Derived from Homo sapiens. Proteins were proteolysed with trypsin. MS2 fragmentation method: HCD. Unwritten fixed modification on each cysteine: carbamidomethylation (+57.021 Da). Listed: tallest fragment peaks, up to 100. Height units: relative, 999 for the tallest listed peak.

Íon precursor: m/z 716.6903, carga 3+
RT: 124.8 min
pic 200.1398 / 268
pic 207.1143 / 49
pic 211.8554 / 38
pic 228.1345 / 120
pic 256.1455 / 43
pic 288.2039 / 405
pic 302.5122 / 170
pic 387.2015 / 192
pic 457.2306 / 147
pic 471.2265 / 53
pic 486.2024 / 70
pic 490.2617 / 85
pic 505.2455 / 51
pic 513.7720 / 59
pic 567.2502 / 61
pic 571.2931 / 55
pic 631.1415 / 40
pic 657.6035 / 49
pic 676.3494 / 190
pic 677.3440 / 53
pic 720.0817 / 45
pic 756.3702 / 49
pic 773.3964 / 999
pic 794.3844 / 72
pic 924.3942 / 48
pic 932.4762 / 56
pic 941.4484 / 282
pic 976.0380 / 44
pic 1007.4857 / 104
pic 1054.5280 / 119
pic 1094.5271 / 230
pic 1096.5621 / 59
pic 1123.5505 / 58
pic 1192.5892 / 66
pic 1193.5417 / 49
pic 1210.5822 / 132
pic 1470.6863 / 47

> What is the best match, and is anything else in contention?
NLDLSHNFISSFPWSDLR 99%

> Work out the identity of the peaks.
200.1398  a(2)
228.1345  b(2)
288.2039  y(2)
387.2015  y(6)^2+
471.2265  b(8)^2+
486.2024  PWSD internal
490.2617  y(4)
571.2931  b(10)^2+
676.3494  y(5)
756.3702  y(6)-NH3
773.3964  y(6)
794.3844  b(7)
941.4484  b(8)
1007.4857  y(8)
1054.5280  b(9)
1094.5271  y(9)
1123.5505  b(10)-H2O
1210.5822  b(11)-H2O

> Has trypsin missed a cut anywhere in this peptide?
It has none.

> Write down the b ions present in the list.
b2, b7, b8, b9 and b10.

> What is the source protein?
Immunoglobulin superfamily containing leucine-rich repeat protein 2 (ISLR2, Q6UXK2), residues 103 to 120.